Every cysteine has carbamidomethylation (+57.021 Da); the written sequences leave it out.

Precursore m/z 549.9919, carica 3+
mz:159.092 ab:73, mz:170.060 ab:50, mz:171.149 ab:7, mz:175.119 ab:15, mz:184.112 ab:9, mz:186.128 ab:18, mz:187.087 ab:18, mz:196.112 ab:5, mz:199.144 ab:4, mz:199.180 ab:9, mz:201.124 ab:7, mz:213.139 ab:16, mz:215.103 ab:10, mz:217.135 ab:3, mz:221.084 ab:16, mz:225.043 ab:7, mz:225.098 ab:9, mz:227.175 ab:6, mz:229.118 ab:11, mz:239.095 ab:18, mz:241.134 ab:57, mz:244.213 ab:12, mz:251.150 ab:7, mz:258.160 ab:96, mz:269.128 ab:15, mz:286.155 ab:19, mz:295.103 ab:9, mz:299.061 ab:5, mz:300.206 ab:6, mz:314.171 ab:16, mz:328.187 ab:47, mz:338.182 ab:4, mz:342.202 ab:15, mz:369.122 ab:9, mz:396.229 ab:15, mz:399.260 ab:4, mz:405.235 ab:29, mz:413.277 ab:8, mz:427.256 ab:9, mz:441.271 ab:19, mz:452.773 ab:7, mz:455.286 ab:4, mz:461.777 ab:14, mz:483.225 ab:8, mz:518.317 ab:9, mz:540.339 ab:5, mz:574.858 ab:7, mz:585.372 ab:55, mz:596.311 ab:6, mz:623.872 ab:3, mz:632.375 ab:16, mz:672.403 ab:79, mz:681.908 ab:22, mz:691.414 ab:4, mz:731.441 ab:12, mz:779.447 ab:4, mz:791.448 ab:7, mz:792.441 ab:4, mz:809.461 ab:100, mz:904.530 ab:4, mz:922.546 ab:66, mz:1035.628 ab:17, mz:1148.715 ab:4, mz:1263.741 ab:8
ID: WVVDLIIHSPSLLR - 0.99
Chemical formula: C78H126N20O19 | Monoisotopic mass: 1646.9508 Da | Bonds covered: 10 of 13 | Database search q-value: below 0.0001
Assignments:
mz:159.092 ab:73 (imm. W), mz:170.060 ab:50 (?), mz:171.149 ab:7 (VV-CO internal), mz:175.119 ab:15 (y1), mz:184.112 ab:9 (?), mz:186.128 ab:18 (?), mz:187.087 ab:18 (?), mz:196.112 ab:5 (?), mz:199.144 ab:4 (VV internal), mz:199.180 ab:9 (LI-CO internal), mz:201.124 ab:7 (SL internal), mz:213.139 ab:16 (?), mz:215.103 ab:10 (VD internal), mz:217.135 ab:3 (?), mz:221.084 ab:16 (?), mz:225.043 ab:7 (?), mz:225.098 ab:9 (HS internal), mz:227.175 ab:6 (LI internal), mz:229.118 ab:11 (DL internal), mz:239.095 ab:18 (?), mz:241.134 ab:57 (?), mz:244.213 ab:12 (?), mz:251.150 ab:7 (IH internal), mz:258.160 ab:96 (a2), mz:269.128 ab:15 (?), mz:286.155 ab:19 (b2), mz:295.103 ab:9 (?), mz:299.061 ab:5 (?), mz:300.206 ab:6 (?), mz:314.171 ab:16 (VVD internal), mz:328.187 ab:47 (VDL internal), mz:338.182 ab:4 (IHS internal), mz:342.202 ab:15 (DLI internal), mz:369.122 ab:9 (?), mz:396.229 ab:15 (y7-H2O^2+), mz:399.260 ab:4 (?), mz:405.235 ab:29 (y7^2+), mz:413.277 ab:8 (?), mz:427.256 ab:9 (VVDL internal), mz:441.271 ab:19 (VDLI internal), mz:452.773 ab:7 (y8-H2O^2+), mz:455.286 ab:4 (DLII internal), mz:461.777 ab:14 (y8^2+), mz:483.225 ab:8 (?), mz:518.317 ab:9 (y9^2+), mz:540.339 ab:5 (?), mz:574.858 ab:7 (y10^2+), mz:585.372 ab:55 (y5), mz:596.311 ab:6 (?), mz:623.872 ab:3 (?), mz:632.375 ab:16 (y11^2+), mz:672.403 ab:79 (y6), mz:681.908 ab:22 (y12^2+), mz:691.414 ab:4 (?), mz:731.441 ab:12 (y13^2+), mz:779.447 ab:4 (?), mz:791.448 ab:7 (y7-H2O), mz:792.441 ab:4 (y7-NH3), mz:809.461 ab:100 (y7), mz:904.530 ab:4 (y8-H2O), mz:922.546 ab:66 (y8), mz:1035.628 ab:17 (y9), mz:1148.715 ab:4 (y10), mz:1263.741 ab:8 (y11)

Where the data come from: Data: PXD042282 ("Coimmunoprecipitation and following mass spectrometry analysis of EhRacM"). Species sampled: Entamoeba histolytica HM-1:IMSS. Conditions of this sample: strain: HM-1:IMSS; material: trophozoites; genotype: empty vector (pEhEx-HA mock); treatment: DSP crosslinking; medium: BIS medium; extract: anti-HA co-immunoprecipitation eluate. The enzyme used for digestion was trypsin. MS used: Orbitrap Fusion Lumos.